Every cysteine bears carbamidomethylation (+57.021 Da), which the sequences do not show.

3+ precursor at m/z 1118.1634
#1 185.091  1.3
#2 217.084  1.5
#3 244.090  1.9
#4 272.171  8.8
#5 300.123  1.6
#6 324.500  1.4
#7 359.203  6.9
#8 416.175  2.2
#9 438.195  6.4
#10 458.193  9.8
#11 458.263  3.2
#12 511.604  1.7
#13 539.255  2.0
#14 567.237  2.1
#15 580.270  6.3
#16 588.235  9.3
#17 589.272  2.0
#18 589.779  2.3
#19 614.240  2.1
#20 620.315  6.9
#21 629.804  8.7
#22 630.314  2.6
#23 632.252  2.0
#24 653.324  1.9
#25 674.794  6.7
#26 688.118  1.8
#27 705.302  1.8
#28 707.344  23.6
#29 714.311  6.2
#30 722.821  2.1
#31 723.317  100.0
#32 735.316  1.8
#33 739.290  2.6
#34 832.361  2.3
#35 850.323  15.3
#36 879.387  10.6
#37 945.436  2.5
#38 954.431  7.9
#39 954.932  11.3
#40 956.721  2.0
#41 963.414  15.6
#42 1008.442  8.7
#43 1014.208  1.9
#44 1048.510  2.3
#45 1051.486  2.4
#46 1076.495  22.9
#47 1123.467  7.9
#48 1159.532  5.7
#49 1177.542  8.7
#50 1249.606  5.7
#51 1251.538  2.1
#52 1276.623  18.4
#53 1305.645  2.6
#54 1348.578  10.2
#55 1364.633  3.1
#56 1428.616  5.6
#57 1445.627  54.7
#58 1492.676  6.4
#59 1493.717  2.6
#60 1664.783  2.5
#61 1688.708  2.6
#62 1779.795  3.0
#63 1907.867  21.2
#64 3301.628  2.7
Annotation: {"y2 +PR": 272.171, "y3 +S": 359.203, "y5 +FN": 620.315, "y6 +S": 707.344, "y8 +GN(deam)": 879.387, "y9 +E": 1008.442, "y10 +D": 1123.467, "y11 +Q": 1251.538, "y12 +P": 1348.578, "y12++": 674.794, "y13 +P": 1445.627, "y13++": 723.317, "y15 +NE": 1688.708, "b5": 588.235, "b6 +F": 735.316, "b7 +D": 850.323, "b8 +L": 963.414, "b9 +L": 1076.495, "b10 +T": 1177.542, "b10++": 589.272, "b11 +V": 1276.623, "b13 +SE": 1492.676, "b15 +TA": 1664.783, "b17 +NE": 1907.867, "b17++": 954.431, "b19++ +PP": 1051.486, "y13-NH3": 1428.616, "y13-H2O++": 714.311, "b10-H2O": 1159.532, "b10-H2O++": 580.270, "b11-H2O++": 629.804, "b17-H2O++": 945.436, "a9": 1048.510, "int(SP)": 185.091, "int(SE)": 217.084, "int(NE)": 244.090, "int(ETAN)": 416.175, "int(NEPP)": 438.195, "int(PPQDE)": 567.237, "b10++ isotope": 589.779, "b17++ isotope": 954.932}
Best match: RDNSDFDLLTVSETANEPPQDEGN(deam)SFNSPR
Probability correct: 99%
Competing matches: -
Mods: deamidation on N24
Chemical formula: C139H210N40O57
Theoretical neutral mass: 3351.4764 Da
Precursor error: -2.4 ppm
Share of listed intensity explained: 88%
Observed mass: 3351.468 Da
Stretches of unproven order: R1-D5, S12-E13, T14-A15, N16-E17, G23-N24, F26-N27, P29-R30

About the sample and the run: The biological source of the sample is Homo sapiens. The protein sample was treated with trypsin for digestion. The fragmentation method was HCD.